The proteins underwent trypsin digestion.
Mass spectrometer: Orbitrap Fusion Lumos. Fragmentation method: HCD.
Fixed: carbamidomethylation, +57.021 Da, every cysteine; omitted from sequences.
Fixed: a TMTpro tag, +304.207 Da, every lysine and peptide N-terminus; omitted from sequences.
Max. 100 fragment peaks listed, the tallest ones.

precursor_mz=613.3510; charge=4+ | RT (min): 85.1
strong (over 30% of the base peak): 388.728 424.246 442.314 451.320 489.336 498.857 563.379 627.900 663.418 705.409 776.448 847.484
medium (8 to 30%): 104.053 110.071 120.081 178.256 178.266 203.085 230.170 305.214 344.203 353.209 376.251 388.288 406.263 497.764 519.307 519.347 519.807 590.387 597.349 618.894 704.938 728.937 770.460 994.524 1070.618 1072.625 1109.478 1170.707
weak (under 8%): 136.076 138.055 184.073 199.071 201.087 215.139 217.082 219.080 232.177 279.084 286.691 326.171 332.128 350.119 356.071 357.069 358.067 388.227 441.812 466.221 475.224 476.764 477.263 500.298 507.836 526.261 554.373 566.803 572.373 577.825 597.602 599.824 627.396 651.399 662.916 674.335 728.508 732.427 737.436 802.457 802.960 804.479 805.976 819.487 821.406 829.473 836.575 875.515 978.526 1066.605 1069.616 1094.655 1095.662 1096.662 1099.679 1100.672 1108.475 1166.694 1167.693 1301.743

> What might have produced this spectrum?
AITDAAM(ox)MAEELKK (confident, 99%)

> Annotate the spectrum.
{"y1 +K": 451.320, "y2^2+ +K": 442.314, "y3^2+ +L": 498.857, "y4^2+ +E": 563.379, "y5^2+ +E": 627.900, "y6^2+ +A": 663.418, "y7^2+ +M": 728.937, "y8^2+ +M(ox)": 802.457, "b1 +A": 376.251, "b2 +I": 489.336, "b3 +T": 590.387, "b4 +D": 705.409, "b5 +A": 776.448, "b6 +A": 847.484, "b7 +M(ox)": 994.524, "y4-H2O^2+": 554.373, "y5-H2O^2+": 618.894, "y8-CH4SO^2+": 770.460, "b3-H2O": 572.373, "b6-H2O": 829.473, "a6": 819.487, "p-CH4SO^4+": 597.349, "int TD-H2O": 199.071, "int AE": 201.087, "int MA": 203.085, "int IT": 215.139, "int TD": 217.082, "int AM(ox)": 219.080, "int M(ox)M": 279.084, "int MAE": 332.128, "int AM(ox)M": 350.119, "int EELK": 804.479, "immonium M": 104.053, "whole tag": 305.214, "p-CH4SO^4+ isotope": 597.602, "y8^2+ isotope": 802.960}

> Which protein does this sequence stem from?
Myosin-2 (Myh2, G3UW82), residues 1765 to 1778 (shared; other genes: 8).

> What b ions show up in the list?
b1, b2, b3, b4, b5, b6 and b7.